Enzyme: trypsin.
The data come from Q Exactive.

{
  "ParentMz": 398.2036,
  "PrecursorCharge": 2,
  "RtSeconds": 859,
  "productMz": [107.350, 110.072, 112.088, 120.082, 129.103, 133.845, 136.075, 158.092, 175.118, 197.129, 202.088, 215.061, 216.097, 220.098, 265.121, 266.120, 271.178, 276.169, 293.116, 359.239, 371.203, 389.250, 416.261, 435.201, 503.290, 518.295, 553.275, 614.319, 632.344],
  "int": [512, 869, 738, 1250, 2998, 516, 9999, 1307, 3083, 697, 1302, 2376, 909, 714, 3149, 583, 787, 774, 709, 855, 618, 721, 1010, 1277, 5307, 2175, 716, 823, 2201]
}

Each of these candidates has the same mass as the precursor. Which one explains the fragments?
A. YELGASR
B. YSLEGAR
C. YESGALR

Pick C, YESGALR.

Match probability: 99%
Fragment annotation:
* 175.12 = y1+
* 359.24 = y3+
* 416.26 = y4+
* 503.29 = y5+
* 632.34 = y6+
* 293.12 = b2+
* 158.09 = y1-NH3+
* 271.18 = y2-NH3+
* 614.32 = y6-H2O+
* 265.12 = a2+
* 216.10 = internal SGA
* 112.09 = imm(R-NH3)
* 136.08 = imm(Y)